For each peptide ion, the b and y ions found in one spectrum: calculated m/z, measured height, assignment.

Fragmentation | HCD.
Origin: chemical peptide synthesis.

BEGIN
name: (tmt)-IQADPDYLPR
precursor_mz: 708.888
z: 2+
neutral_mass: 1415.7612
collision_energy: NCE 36
      m/e     Abund     label
-----------------------------
  175.119         7        y1
  272.172        11        y2
  343.254        20        b1
  385.256         3        y3
  471.313        12        b2
  542.350         7        b3
  548.319        68        y4
  657.377        85        b4
  760.399       100        y6
  869.457        35        b6
  875.426         1        y7
  946.463         4        y8
 1032.520        11        b7
 1074.521         7        y9
 1145.604         6        b8
 1242.657         1        b9
END

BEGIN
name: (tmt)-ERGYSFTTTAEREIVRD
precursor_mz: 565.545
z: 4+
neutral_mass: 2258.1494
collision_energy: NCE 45
      m/e     Abund     label
-----------------------------
  134.045        36        y1
  258.161        43      b2++
  286.671        21      b3++
  290.146        57        y2
  359.213        39        b1
  368.203        18      b4++
  389.214        62        y3
  394.225        48      y6++
  411.719        90      b5++
  485.253        92      b6++
  502.298        82        y4
  535.777        85      b7++
  543.612        28    b12+++
  544.788        30      y9++
  586.301        69      b8++
  586.627        43    b13+++
  595.312        21     y10++
  624.321        26    b14+++
  631.341       100        y5
  636.825        44      b9++
  645.836        54     y11++
  719.370        41     y12++
  736.865        30     b11++
  762.886        25     y13++
END

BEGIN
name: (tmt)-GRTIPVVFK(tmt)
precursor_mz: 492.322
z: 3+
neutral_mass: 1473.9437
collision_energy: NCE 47
      m/e     Abund     label
-----------------------------
  222.150        92      b2++
  272.674        56      b3++
  287.192        16        b1
  329.216        18      b4++
  376.276       100        y1
  377.742        68      b5++
  427.276        35      b6++
  443.293        16        b2
  476.811         7      b7++
  523.344       100        y2
  544.340        10        b3
  622.413        47        y3
  657.424         9        b4
  721.481        10        y4
  754.477         5        b5
  818.534        13        y5
  853.546        10        b6
  952.614         3        b7
END

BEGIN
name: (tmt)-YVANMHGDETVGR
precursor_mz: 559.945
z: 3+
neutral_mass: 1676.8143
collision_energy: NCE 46
      m/e     Abund     label
-----------------------------
  175.119        37        y1
  232.140        10        y2
  331.209         9        y3
  393.234        75        b1
  432.257        20        y4
  435.707         4      y8++
  473.244         2      b6++
  492.302        74        b2
  559.269         4      b8++
  561.299        40        y5
  563.339        84        b3
  676.326         8        y6
  677.382       100        b4
  733.348        52        y7
  808.422        12        b5
  870.406        11        y8
 1001.447         2        y9
 1186.527         1       y11
END

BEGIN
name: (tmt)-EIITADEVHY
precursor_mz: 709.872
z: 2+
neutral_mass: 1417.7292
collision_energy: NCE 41
      m/e     Abund     label
-----------------------------
  182.081         2        y1
  319.140        29        y2
  472.297        54        b2
  585.381        27        b3
  686.429        23        b4
  757.466        15        b5
  872.493       100        b6
 1001.535        44        b7
 1100.604         4        b8
END

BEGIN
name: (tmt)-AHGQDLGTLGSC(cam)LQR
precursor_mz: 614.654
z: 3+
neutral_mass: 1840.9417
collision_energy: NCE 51
      m/e     Abund     label
-----------------------------
  175.119        38        y1
  219.637        84      b2++
  248.147        18      b3++
  301.207       100        b1
  303.178        10        y2
  312.177        27      b4++
  360.677         5      y6++
  369.690        54      b5++
  416.262         7        y3
  438.266        58        b2
  454.743         1      b7++
  495.288        48        b3
  576.292         5        y4
  623.346         9        b4
  663.324         5        y5
  720.346        19        y6
  738.373        20        b5
  833.430         4        y7
  834.422         2     b14++
  991.499         3        y9
END

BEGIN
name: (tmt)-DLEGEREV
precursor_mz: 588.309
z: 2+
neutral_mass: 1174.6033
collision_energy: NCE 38
      m/e     Abund     label
-----------------------------
  118.086        13        y1
  247.129         4        y2
  345.197        91        b1
  403.230        47        y3
  458.281        37        b2
  465.248        84      b6++
  529.769        36      b7++
  532.273         4        y4
  587.324       100        b3
  589.294        69        y5
  644.345        46        b4
  718.337        14        y6
  773.388        55        b5
  831.421        70        y7
END

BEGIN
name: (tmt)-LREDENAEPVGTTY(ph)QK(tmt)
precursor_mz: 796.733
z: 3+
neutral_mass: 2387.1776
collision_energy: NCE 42
      m/e     Abund     label
-----------------------------
  250.181         5      b2++
  314.703         6      b3++
  343.254         9        b1
  372.216        96      b4++
  374.186         3      y3++
  376.276       100        y1
  424.709         7      y4++
  436.737        26      b5++
  475.233         2      y5++
  493.759        99      b6++
  499.355         7        b2
  504.334        71        y2
  529.277        54      b7++
  593.799        89      b8++
  601.805         2      y8++
  628.398         4        b3
  642.325        55      b9++
  691.859         4     b10++
  720.370         5     b11++
  743.425        29        b4
  747.364        37        y3
  848.412        24        y4
  872.468        12        b5
  949.459        11        y5
  986.510        25        b6
 1006.481        29        y6
 1057.548        14        b7
 1105.549         7        y7
 1186.590        37        b8
 1202.602         8        y8
 1283.643         2        b9
 1439.733         2       b11
END

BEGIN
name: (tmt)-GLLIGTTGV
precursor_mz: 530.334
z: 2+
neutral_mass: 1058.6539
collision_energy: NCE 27
      m/e     Abund     label
-----------------------------
  118.086        16        y1
  175.108        54        y2
  276.155        60        y3
  400.276         8        b2
  434.225         7        y5
  513.360        64        b3
  547.309         7        y6
  626.444       100        b4
  683.465        76        b5
  784.513        90        b6
  885.561        48        b7
  942.582        35        b8
END

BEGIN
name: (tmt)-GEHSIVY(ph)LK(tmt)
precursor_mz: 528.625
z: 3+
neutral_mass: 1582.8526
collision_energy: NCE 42
      m/e     Abund     label
-----------------------------
  277.150       100      b3++
  287.192         8        b1
  320.666        87      b4++
  376.276        83        y1
  377.208         8      b5++
  416.234        95        b2
  426.742         1      b6++
  489.360        54        y2
  553.293        37        b3
  640.325        36        b4
  732.389        35        y3
  753.409         4        b5
  831.458        17        y4
  852.478         1        b6
  944.542         1        y5
END

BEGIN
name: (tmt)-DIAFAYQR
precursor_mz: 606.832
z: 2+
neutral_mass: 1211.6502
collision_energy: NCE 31
      m/e     Abund     label
-----------------------------
  175.119        60        y1
  303.178         7        y2
  345.197        41        b1
  458.281        19        b2
  466.241         5        y3
  529.318        32        b3
  537.278         9        y4
  676.387        55        b4
  684.346        17        y5
  747.424       100        b5
  755.383        36        y6
  868.468        66        y7
  910.487        46        b6
 1038.546        26        b7
END

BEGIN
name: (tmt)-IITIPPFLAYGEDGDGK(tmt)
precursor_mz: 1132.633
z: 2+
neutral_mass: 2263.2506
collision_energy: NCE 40
      m/e     Abund     label
-----------------------------
  343.254        55        b1
  376.276         9        y1
  433.297        53        y2
  456.338        50        b2
  548.324         5        y3
  557.386       100        b3
  605.346        31        y4
  670.470        18        b4
  720.373         9        y5
  797.901         5     y13++
  849.415         4        y6
  906.437        16        y7
 1069.500        14        y8
 1140.537        13        y9
 1253.621         5       y10
 1400.690         3       y11
 1497.742         8       y12
 1594.795        19       y13
END

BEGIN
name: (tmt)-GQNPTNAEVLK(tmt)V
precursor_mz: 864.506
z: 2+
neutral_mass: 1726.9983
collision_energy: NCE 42
      m/e     Abund     label
-----------------------------
  287.192        49        b1
  415.250        56        b2
  475.344        41        y2
  529.293       100        b3
  588.428        44        y3
  626.346        11        b4
  687.497        22        y4
  727.394        16        b5
  805.967         8     b11++
  816.539        11        y5
  841.437        34        b6
  887.576         9        y6
  912.474        25        b7
 1001.619         7        y7
 1041.516        36        b8
 1140.585        17        b9
 1199.720        12        y9
END

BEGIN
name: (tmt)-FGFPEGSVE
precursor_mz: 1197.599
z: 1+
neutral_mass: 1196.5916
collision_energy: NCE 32
      m/e     Abund     label
-----------------------------
  247.129         1        y2
  377.239        20        b1
  391.182         1        y4
  434.260        41        b2
  581.328       100        b3
  617.278        28        y6
  678.381         4        b4
  764.346         5        y7
  807.424        32        b5
  821.368         2        y8
  864.445        15        b6
  951.477        36        b7
 1050.546        17        b8
END